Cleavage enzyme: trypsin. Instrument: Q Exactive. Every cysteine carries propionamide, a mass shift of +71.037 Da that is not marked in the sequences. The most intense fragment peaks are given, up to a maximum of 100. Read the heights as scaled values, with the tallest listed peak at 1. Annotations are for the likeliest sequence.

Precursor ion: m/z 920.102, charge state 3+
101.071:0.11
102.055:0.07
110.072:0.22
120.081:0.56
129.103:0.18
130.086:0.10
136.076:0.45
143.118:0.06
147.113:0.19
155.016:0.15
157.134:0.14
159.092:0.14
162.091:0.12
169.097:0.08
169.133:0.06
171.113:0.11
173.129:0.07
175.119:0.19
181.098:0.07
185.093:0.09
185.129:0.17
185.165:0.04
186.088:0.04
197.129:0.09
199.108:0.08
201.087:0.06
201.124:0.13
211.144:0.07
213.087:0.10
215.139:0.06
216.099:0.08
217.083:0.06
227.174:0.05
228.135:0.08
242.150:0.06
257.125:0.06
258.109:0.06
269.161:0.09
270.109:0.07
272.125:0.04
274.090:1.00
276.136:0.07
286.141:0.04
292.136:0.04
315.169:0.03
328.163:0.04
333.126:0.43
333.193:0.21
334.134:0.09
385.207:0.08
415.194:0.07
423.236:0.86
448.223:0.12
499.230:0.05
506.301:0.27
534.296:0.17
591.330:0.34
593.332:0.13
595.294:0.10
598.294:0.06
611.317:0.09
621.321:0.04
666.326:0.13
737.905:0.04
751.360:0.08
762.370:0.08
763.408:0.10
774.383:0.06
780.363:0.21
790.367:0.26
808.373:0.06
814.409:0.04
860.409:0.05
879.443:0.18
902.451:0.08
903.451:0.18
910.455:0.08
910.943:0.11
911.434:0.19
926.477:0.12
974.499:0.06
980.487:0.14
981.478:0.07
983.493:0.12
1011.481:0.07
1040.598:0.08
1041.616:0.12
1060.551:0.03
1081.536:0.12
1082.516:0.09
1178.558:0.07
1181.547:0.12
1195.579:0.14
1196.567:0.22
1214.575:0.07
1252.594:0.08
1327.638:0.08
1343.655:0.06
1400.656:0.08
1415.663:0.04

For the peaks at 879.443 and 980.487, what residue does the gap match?
It works out to 101.044, which fits threonine (T) (residue mass 101.048).

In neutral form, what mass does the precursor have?
A neutral mass of 2757.284 Da follows from (m/z − 1.00728) × 3.

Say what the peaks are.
[(147.113, "y1 +K"), (333.193, "y2 +W"), (448.223, "y3 +D"), (595.294, "y4 +F"), (666.326, "y5 +A"), (780.363, "y6 +N"), (879.443, "y7 +V"), (980.487, "y8 +T"), (1081.536, "y9 +T"), (1196.567, "y10 +D"), (1400.656, "y12 +GF"), (185.129, "b2 +IA"), (385.207, "b4 +EA"), (763.408, "b7 +IHQ"), (926.477, "b8 +Y"), (983.493, "b9 +G"), (1195.579, "b11 +PD"), (598.294, "b11(2+)"), (1415.663, "b13 +YG"), (1082.516, "b20(2+)"), (129.103, "y1-H2O"), (130.086, "y1-NH3"), (216.099, "y3-NH3(2+)"), (762.370, "y6-H2O"), (1178.558, "b11-NH3"), (157.134, "a2"), (270.109, "int GPD"), (272.125, "int AEA"), (315.169, "int TVN"), (101.071, "imm(Q)"), (102.055, "imm(E)"), (110.072, "imm(H)"), (120.081, "imm(F)"), (136.076, "imm(Y)"), (159.092, "imm(W)")]

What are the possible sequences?
IAEAIHQYGPDYGFDTTVNAFDWK (0.99)